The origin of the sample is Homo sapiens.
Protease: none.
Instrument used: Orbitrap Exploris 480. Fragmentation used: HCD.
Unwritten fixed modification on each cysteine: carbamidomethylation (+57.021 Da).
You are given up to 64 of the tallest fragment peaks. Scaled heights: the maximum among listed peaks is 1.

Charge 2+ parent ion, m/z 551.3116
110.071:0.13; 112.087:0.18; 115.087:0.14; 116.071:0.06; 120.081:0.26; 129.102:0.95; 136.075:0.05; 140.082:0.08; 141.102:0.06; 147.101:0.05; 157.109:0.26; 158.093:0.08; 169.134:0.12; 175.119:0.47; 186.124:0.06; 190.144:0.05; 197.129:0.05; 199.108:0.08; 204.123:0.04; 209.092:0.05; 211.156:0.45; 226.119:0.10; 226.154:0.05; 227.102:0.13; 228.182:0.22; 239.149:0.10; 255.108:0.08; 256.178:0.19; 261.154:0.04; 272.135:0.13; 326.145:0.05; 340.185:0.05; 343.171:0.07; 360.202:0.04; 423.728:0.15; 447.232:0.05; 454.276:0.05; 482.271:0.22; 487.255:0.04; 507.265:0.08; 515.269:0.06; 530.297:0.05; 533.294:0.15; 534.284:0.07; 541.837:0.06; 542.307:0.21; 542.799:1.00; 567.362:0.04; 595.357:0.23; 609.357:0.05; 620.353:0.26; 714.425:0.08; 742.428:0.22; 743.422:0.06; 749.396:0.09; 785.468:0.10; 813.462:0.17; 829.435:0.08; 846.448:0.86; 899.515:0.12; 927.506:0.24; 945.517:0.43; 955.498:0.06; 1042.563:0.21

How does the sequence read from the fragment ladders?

Precursor m/z 551.3116, charge 2+, neutral mass 1100.609 Da.

y ions: C-terminus first, starting mass water plus a proton (19.018):
y1 175.119: +156.101 = R
y3 360.202: +185.083 = a gap that fits A + N, or G + Q (order open)
y4 507.265: +147.063 = F
y5 620.353: +113.088 = L/I
y6 749.396: +129.043 = E
y7 846.448: +97.052 = P
y8 945.517: +99.069 = V
Gap between the last y ion and the whole peptide (MH+): 156.10 = R

Beginning at a proton (1.007), read the b ions from the N-terminus:
b2 256.178: +255.171 = a gap that fits R + V (order open)
b4 482.271: +226.093 = a gap that fits E + P (order open)
b5 595.357: +113.086 = L/I
b6 742.428: +147.071 = F
b7 813.462: +71.034 = A
b8 927.506: +114.044 = N
Mass difference, last b ion to MH+ minus H2O: 156.10 = R

The matched peptide reads RVPELFANR and has a calculated mass of 1100.609 Da. The steps do not tell L from I, so the letters chosen there are not shown by the ladders.

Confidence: 0.99
Fragment assignments: 112.087 (immonium R-NH3) | 120.081 (immonium F) | 157.109 (y1-H2O) | 158.093 (y1-NH3) | 169.134 (int(VP-CO)) | 175.119 (y1) | 197.129 (int(VP)) | 199.108 (int(PE-CO)) | 209.092 (int(PE-H2O)) | 227.102 (int(PE)) | 228.182 (a2) | 239.149 (b2-NH3) | 256.178 (b2) | 272.135 (y2-NH3) | 340.185 (int(PEL)) | 343.171 (y3-NH3) | 360.202 (y3) | 423.728 (y7 2+) | 454.276 (a4) | 482.271 (b4) | 487.255 (int(PELF)) | 507.265 (y4) | 542.307 (parent-H2O 2+) | 542.799 (parent-NH3 2+) | 567.362 (a5) | 595.357 (b5) | 620.353 (y5) | 742.428 (b6) | 749.396 (y6) | 785.468 (a7) | 813.462 (b7) | 846.448 (y7) | 899.515 (a8) | 927.506 (b8) | 945.517 (y8)